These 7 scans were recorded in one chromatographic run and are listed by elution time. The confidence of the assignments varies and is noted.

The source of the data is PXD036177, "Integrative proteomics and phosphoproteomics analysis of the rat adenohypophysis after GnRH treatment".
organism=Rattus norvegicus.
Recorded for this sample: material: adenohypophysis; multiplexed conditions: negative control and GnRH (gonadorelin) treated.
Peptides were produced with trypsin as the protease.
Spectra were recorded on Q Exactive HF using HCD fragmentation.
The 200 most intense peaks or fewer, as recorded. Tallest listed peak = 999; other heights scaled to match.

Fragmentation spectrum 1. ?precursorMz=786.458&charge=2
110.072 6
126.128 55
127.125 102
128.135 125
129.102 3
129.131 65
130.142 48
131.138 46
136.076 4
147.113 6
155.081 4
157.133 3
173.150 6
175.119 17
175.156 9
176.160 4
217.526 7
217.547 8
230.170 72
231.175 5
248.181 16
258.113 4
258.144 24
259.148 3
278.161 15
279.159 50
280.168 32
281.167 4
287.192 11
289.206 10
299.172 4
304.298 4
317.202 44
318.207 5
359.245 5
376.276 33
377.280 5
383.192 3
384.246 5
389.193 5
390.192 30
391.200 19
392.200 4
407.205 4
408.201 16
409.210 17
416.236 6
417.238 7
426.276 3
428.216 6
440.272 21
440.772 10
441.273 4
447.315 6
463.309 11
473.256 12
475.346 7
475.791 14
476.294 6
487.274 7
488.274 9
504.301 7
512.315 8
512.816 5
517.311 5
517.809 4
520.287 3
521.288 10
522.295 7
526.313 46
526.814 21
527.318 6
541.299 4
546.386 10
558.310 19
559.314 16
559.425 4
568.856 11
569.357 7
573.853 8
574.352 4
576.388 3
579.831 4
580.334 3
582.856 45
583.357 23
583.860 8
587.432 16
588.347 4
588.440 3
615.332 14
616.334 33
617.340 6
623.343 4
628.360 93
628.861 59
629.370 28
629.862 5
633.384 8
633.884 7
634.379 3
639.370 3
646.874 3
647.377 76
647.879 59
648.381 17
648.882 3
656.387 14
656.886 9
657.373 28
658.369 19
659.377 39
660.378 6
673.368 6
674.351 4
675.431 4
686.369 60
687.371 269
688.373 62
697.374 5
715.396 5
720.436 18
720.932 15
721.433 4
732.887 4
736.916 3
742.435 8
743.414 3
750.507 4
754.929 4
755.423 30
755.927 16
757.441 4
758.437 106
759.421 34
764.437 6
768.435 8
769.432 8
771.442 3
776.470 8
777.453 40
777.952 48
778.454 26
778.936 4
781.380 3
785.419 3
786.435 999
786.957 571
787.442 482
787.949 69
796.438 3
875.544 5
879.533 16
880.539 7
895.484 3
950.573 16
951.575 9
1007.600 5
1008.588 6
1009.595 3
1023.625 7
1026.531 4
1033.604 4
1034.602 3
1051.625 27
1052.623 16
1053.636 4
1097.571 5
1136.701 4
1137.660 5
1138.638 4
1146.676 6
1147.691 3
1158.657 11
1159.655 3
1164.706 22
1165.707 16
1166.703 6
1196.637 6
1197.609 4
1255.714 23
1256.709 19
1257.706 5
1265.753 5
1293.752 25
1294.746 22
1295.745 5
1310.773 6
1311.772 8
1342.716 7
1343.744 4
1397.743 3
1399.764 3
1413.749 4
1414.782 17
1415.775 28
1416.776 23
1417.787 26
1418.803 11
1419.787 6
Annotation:
126.128 reporter ion
127.125 reporter ion
128.135 reporter ion
129.131 reporter ion
130.142 reporter ion
131.138 reporter ion
230.170 tag ion
231.175 tag ion iso1
289.206 a1
317.202 b1
318.207 b1 iso1
376.276 y1
377.280 y1 iso1
475.346 y2
546.386 y3
579.831 y9^2
580.334 y9^2 iso1
628.360 y10^2
628.861 y10^2 iso1
675.431 y4
697.374 b5
776.470 y5
777.453 prec-H2O^2
777.952 prec-NH3^2
778.454 prec-NH3^2 iso1
796.438 b6
875.544 y6
1026.531 b8
1097.571 b9
1158.657 y9
1159.655 y9 iso1
1196.637 b10
1255.714 y10
1256.709 y10 iso1
1257.706 y10 iso2
Proposed peptide: [+229.1629]-SPPGQ[+0.9840]VTEAVK[+229.1629], probable, 95%

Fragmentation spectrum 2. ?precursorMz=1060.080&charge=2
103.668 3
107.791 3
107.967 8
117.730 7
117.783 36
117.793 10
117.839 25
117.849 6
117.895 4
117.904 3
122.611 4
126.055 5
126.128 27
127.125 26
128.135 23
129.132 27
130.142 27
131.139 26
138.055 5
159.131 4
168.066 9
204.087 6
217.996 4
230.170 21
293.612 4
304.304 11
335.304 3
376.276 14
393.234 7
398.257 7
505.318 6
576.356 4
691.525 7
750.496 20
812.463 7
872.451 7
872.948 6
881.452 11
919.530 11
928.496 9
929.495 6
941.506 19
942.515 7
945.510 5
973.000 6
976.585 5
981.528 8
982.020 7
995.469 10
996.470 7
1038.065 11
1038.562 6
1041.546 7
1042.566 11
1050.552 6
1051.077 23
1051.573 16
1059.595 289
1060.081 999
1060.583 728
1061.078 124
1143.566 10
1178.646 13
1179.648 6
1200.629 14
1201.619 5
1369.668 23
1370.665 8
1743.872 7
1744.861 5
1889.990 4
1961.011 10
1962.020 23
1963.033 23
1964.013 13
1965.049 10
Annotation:
126.128 reporter ion
127.125 reporter ion
128.135 reporter ion
129.132 reporter ion
130.142 reporter ion
131.139 reporter ion
230.170 tag ion
376.276 y1
393.234 b1
505.318 y2
576.356 y3
750.496 b2
872.451 b11^2
872.948 b11^2 iso1
941.506 y6
942.515 y6 iso1
976.585 b4
1051.077 prec-H2O^2
1051.573 prec-H2O^2 iso1
1060.081 prec^2
1060.583 prec^2 iso1
1061.078 prec^2 iso2
1143.566 y8
1178.646 b6
1179.648 b6 iso1
1369.668 y10
1370.665 y10 iso1
1743.872 b11
1744.861 b11 iso1
Proposed peptide: [+229.1629]-YK[+229.1629]PESDELTAEK[+229.1629], carrying a sodium ion in place of a proton (+21.982 Da) at an undetermined site, probable, 90%

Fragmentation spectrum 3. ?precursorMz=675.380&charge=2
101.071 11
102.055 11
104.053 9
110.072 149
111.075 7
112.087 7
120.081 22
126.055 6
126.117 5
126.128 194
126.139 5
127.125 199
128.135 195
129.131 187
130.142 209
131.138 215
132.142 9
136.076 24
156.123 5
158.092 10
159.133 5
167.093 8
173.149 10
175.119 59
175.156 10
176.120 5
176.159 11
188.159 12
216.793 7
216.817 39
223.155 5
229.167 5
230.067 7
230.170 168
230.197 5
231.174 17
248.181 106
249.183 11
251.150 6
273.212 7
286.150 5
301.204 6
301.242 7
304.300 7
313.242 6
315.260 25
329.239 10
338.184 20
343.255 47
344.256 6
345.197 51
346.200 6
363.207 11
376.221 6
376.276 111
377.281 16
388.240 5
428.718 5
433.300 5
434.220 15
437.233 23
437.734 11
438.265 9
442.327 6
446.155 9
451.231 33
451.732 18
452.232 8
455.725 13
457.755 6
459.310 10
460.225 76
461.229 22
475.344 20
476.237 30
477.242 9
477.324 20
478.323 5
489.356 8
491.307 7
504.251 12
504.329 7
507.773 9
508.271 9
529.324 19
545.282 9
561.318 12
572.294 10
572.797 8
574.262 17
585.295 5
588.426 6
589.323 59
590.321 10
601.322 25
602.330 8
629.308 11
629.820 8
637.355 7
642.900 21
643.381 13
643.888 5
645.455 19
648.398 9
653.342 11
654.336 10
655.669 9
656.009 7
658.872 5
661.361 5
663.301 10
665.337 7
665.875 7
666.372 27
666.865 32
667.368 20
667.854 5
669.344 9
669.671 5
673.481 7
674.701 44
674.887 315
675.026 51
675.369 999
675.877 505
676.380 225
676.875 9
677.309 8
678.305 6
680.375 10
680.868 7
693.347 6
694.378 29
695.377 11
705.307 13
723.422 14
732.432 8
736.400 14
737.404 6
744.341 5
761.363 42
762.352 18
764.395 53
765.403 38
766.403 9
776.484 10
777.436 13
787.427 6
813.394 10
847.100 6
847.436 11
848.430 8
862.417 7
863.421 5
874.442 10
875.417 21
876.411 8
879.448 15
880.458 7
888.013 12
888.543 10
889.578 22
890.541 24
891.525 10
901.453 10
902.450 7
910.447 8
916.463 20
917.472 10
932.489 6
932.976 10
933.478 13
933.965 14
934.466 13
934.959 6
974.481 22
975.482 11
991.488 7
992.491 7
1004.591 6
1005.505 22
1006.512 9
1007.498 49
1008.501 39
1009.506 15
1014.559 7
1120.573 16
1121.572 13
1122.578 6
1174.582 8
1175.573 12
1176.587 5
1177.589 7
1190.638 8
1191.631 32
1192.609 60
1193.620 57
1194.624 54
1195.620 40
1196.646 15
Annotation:
104.053 Imm-M
126.117 reporter ion
126.128 reporter ion
127.125 reporter ion
128.135 reporter ion
129.131 reporter ion
130.142 reporter ion
131.138 reporter ion
132.142 reporter ion iso1
230.170 tag ion
231.174 tag ion iso1
345.197 b1
346.200 b1 iso1
376.276 y1
377.281 y1 iso1
460.225 b2
461.229 b2 iso1
475.344 y2
574.262 b3
588.426 y3
645.455 y4
666.372 prec-H2O^2
666.865 prec-NH3^2
667.368 prec-NH3^2 iso1
677.309 a4
705.307 b4
776.484 y5
875.417 b6
890.541 y6
974.481 b7
975.482 b7 iso1
Proposed peptide: [+229.1629]-DN[+0.9840]NMGLVK[+229.1629], confident, 99%

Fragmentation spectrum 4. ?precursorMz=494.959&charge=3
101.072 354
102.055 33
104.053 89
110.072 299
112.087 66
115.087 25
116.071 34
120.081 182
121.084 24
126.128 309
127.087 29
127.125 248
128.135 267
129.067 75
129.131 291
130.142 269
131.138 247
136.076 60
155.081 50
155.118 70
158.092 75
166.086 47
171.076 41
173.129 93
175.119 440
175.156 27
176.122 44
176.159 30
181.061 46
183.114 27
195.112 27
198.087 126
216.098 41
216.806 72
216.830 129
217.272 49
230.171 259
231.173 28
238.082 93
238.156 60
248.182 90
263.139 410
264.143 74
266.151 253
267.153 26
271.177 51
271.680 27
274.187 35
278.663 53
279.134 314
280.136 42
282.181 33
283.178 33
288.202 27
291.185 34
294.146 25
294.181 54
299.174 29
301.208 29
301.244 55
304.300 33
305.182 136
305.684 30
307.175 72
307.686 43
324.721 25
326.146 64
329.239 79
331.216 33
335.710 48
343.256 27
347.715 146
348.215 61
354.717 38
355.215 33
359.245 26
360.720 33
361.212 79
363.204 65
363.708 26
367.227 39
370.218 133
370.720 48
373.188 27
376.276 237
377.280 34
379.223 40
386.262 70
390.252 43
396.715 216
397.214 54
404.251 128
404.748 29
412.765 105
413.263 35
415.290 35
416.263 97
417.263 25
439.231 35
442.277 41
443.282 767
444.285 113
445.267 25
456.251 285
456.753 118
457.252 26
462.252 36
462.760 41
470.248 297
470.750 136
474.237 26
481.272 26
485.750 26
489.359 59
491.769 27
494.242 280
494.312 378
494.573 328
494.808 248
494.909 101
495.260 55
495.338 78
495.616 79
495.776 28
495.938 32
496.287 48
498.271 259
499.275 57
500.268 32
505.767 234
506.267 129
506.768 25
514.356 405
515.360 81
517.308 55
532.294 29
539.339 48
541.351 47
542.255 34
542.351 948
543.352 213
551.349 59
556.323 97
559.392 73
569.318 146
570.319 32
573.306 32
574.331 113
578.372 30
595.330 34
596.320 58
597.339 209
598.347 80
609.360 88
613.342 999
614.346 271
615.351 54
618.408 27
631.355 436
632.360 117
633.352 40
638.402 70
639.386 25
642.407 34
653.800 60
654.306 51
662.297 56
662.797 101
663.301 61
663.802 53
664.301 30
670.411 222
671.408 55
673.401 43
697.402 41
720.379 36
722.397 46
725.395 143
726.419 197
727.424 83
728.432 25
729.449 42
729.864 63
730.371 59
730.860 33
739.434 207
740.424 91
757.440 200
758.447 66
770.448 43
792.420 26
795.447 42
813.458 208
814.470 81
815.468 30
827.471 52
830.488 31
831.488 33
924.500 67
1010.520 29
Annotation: none made
Proposed peptide: unknown

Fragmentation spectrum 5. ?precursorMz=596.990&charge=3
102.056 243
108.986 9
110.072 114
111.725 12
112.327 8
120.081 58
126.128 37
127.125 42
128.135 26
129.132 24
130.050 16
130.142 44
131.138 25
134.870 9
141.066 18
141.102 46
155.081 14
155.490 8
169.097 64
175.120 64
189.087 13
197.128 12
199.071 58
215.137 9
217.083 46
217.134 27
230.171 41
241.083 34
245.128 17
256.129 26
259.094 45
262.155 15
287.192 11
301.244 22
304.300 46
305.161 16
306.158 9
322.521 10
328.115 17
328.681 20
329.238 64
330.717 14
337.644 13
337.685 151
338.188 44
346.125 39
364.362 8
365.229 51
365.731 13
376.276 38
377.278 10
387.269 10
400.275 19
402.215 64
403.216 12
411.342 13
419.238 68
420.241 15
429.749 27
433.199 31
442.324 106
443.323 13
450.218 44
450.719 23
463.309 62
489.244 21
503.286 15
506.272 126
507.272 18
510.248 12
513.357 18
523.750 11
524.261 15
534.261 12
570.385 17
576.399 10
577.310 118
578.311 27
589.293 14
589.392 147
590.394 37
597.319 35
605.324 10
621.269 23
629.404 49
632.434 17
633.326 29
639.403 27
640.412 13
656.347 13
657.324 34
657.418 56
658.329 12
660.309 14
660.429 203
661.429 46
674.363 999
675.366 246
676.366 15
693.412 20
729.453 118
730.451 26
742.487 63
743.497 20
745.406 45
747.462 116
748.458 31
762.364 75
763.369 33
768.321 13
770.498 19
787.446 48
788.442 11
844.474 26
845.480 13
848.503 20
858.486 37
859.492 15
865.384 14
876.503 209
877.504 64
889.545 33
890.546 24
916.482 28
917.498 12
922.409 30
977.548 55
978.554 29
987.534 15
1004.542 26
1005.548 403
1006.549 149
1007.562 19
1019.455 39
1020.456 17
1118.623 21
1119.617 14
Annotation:
102.056 Imm-E
120.081 Imm-F
126.128 reporter ion
127.125 reporter ion
128.135 reporter ion
129.132 reporter ion
130.142 reporter ion
131.138 reporter ion
175.120 y1
230.171 tag ion
287.192 b1
306.158 y2
400.275 b2
433.199 y7^2
513.357 b3
570.385 b4
621.269 y5
639.403 b5-H2O
657.418 b5
768.321 y6
770.498 b6
865.384 y7
922.409 y8
1019.455 y9
1020.456 y9 iso1
Proposed peptide: [+229.1629]-GLIGSIPGPFGEEMR, probable, 90%

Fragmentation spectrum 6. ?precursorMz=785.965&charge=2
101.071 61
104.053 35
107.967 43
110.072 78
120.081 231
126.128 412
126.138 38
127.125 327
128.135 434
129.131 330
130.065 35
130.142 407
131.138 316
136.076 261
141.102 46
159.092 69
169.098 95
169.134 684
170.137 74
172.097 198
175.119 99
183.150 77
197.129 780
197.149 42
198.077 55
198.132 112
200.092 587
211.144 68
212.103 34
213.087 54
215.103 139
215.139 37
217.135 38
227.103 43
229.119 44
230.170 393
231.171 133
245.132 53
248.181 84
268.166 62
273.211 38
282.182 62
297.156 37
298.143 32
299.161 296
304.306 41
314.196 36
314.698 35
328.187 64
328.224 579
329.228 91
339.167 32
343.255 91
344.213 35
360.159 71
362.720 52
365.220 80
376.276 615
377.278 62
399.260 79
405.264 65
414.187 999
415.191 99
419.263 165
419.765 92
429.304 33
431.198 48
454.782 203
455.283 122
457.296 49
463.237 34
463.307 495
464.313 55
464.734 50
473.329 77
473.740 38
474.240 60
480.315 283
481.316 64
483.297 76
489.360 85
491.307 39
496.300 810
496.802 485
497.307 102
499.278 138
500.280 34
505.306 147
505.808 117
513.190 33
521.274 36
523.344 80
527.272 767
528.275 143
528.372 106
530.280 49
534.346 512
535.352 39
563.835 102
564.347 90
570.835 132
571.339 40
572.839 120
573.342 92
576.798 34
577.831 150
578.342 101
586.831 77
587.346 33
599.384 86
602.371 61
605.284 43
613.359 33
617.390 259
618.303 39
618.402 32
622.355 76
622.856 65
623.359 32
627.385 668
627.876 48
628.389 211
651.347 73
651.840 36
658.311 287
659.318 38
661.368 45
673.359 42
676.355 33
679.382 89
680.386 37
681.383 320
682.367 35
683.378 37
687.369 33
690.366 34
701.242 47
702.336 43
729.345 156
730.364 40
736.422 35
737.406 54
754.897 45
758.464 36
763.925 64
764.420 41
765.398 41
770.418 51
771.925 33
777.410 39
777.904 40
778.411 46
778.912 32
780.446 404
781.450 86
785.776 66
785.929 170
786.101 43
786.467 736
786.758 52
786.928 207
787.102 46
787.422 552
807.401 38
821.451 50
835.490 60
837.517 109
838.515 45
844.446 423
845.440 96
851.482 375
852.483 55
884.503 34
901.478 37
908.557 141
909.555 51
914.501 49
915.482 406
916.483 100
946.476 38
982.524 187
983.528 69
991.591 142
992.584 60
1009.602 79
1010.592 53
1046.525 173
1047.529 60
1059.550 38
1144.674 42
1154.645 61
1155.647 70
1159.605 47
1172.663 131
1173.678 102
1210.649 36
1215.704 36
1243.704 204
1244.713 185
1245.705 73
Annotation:
110.072 Imm-H
120.081 Imm-F
126.128 reporter ion
127.125 reporter ion
128.135 reporter ion
129.131 reporter ion
130.142 reporter ion
131.138 reporter ion
136.076 Imm-Y
230.170 tag ion
231.171 tag ion iso1
268.166 int(APV)
282.182 int(PLA)
328.224 y3
329.228 y3 iso1
343.255 b1
399.260 y4
454.782 b6^2
455.283 b6^2 iso1
480.315 b2
481.316 b2 iso1
496.300 b7-H2O^2
496.802 b7-H2O^2 iso1
497.307 b7-H2O^2 iso2
505.306 b7^2
505.808 b7^2 iso1
577.831 b8-H2O^2
586.831 b8^2
599.384 a3
613.359 b9-H2O^2
622.355 b9^2
622.856 b9^2 iso1
623.359 b9^2 iso2
627.385 b3
628.389 b3 iso1
837.517 b5
838.515 b5 iso1
908.557 b6
909.555 b6 iso1
991.591 b7-H2O
1009.602 b7
1144.674 a8
1154.645 b8-H2O
1155.647 b8-H2O iso1
1172.663 b8
1210.649 y11-H2O
1215.704 a9
1243.704 b9
1244.713 b9 iso1
Proposed peptide: [+229.1629]-IHFPLATYAPVI, confident, 99%

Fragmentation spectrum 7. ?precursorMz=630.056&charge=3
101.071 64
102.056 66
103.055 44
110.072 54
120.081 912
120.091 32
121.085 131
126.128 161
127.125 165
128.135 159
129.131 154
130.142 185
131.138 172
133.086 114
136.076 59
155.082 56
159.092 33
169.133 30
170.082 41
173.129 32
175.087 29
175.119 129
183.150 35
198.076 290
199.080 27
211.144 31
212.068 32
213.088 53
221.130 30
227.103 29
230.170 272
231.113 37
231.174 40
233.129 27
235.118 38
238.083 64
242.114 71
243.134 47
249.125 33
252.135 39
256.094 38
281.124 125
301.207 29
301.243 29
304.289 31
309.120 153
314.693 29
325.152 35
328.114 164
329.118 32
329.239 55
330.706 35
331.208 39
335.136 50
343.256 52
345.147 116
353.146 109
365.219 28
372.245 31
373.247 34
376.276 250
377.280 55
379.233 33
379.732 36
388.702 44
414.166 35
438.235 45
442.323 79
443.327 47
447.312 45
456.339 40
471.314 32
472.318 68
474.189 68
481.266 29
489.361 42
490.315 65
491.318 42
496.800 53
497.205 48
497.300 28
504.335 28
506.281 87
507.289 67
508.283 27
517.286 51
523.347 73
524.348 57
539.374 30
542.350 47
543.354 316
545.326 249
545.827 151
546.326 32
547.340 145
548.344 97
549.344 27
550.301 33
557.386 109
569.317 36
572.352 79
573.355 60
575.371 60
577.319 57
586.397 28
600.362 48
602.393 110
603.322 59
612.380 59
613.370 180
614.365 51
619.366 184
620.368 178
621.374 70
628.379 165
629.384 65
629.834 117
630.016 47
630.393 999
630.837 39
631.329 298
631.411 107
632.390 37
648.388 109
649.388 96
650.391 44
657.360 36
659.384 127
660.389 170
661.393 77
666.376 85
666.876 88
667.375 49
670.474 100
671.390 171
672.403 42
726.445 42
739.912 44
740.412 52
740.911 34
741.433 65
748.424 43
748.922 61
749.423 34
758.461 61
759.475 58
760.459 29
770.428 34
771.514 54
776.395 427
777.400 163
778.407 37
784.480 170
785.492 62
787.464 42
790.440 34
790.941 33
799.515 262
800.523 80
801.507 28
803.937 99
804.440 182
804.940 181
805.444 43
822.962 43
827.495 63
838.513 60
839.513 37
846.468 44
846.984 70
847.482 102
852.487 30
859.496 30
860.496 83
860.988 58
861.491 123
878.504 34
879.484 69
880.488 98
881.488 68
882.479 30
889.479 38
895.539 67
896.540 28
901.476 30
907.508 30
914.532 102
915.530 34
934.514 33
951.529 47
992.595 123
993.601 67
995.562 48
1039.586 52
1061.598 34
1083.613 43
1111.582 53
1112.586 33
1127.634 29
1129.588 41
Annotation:
102.056 Imm-E
126.128 reporter ion
127.125 reporter ion
128.135 reporter ion
129.131 reporter ion
130.142 reporter ion
131.138 reporter ion
175.119 y1
230.170 tag ion
231.174 tag ion iso1
314.693 y6^2
343.256 b1
456.339 b2
496.800 y10^2
497.300 y10^2 iso1
539.374 b3-H2O
545.326 y11^2
545.827 y11^2 iso1
546.326 y11^2 iso2
557.386 b3
628.379 y6
629.384 y6 iso1
670.474 b4
799.515 b5
800.523 b5 iso1
838.513 y8
839.513 y8 iso1
878.504 y9-NH3
895.539 y9
896.540 y9 iso1
992.595 y10
993.601 y10 iso1
Proposed peptide: [+229.1629]-LLTLEPPGPLPLVSGR, probable, 90%